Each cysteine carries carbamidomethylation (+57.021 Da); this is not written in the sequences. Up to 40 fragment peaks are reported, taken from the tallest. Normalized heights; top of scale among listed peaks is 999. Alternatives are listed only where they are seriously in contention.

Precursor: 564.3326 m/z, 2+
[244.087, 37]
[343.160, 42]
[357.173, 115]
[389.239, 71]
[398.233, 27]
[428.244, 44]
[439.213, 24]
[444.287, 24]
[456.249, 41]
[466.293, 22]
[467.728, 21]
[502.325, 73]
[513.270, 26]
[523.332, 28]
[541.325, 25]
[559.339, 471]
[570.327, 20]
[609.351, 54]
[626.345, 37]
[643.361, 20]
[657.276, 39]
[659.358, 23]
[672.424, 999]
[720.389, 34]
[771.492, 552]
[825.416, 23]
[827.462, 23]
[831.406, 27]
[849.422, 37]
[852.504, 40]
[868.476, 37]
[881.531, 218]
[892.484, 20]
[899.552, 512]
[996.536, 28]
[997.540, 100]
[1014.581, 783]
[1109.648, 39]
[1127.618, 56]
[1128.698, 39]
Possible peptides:
1) IDQVIGLLEK, 0.99
Elemental formula: C51H90N12O16
Calculated monoisotopic mass: 1126.6598 Da
Precursor mass error: -8.1 ppm
Explained intensity: 86%
Backbone bonds with an ion: 8 of 9
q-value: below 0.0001
From protein: GPN-loop GTPase (PDIGIT_LOCUS1203, A0A9W4U372)
Position in protein: 102-111
Measured neutral mass: 1126.651 Da
Order taken from the database: E9-K10
Matched peaks: y3+ +LEK = 389.239, y4+ +L = 502.325, y5+ +G = 559.339, y6+ +I = 672.424, y7+ +V = 771.492, y8+ +Q = 899.552, y9+ +D = 1014.581, b3+ +IDQ = 357.173, b4+ +V = 456.249, b6+ +IG = 626.345, b8+ +LL = 852.504, y5-H2O+ = 541.325, y8-H2O+ = 881.531, y9-NH3+ = 997.540, b4-NH3+ = 439.213, a4+ = 428.244, int(DQV) = 343.160

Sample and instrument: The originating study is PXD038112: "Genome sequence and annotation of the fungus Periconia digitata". Organism: Periconia digitata. Sample conditions: strain: Y3 (CNCM I-4278); material: mycelium. Peptides were produced with trypsin as the protease. Which instrument? timsTOF Pro.